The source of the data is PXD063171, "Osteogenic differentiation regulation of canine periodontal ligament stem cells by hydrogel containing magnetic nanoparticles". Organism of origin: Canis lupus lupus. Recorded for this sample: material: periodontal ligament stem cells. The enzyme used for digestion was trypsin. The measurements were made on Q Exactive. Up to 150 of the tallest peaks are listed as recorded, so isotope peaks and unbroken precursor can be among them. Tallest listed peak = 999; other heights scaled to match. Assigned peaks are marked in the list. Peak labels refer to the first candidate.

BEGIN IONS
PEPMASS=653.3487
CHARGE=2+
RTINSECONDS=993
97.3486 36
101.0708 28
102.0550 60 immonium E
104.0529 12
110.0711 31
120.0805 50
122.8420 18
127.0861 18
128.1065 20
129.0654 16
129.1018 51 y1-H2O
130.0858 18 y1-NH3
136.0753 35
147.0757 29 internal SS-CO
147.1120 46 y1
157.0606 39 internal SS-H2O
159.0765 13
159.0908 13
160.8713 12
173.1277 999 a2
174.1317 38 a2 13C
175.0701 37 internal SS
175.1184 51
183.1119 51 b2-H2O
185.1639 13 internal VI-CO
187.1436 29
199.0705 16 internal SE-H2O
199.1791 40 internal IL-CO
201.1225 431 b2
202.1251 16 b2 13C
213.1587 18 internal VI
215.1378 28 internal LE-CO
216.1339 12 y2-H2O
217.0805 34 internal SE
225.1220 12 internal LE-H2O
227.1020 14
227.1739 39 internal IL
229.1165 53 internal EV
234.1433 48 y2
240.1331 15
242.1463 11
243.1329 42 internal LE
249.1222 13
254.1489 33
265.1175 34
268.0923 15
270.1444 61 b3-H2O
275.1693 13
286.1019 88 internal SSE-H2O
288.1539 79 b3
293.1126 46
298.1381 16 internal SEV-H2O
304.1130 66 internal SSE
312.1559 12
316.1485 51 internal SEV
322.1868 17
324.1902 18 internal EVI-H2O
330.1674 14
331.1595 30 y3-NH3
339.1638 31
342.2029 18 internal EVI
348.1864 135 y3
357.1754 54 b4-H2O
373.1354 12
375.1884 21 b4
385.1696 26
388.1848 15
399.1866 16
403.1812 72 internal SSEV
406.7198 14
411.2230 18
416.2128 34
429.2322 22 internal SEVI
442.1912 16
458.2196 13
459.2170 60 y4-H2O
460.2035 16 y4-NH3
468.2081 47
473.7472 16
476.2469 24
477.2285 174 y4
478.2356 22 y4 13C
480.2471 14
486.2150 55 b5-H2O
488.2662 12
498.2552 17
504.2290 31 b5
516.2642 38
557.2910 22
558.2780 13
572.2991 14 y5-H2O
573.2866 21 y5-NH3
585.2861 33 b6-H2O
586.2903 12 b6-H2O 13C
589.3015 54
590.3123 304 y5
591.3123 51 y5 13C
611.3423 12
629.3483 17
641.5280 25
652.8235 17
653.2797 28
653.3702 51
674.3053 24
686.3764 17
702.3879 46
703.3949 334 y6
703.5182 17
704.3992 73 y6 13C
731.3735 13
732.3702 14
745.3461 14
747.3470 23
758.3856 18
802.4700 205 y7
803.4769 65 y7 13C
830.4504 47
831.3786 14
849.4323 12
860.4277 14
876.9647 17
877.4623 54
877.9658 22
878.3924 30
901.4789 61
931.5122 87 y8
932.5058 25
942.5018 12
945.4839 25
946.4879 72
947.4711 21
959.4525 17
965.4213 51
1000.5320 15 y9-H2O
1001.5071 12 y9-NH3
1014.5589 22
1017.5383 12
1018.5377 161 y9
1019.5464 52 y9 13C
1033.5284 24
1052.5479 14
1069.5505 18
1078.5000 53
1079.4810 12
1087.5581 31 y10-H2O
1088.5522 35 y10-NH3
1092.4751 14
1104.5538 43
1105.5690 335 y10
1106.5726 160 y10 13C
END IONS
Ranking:
- SLSSEVILENSK (99%)
Modified residues: none
Molecular formula: C55H96N14O22
Calculated monoisotopic mass: 1304.6824 Da
Precursor error: +0.4 ppm
Intensity explained: 71%
Backbone bonds with an ion: 10 of 11
Source protein: Integrin beta (ITGB1, A0A8C0N387)
Residues: 377-388
Species: Canis lupus
Order taken from the database: S1-L2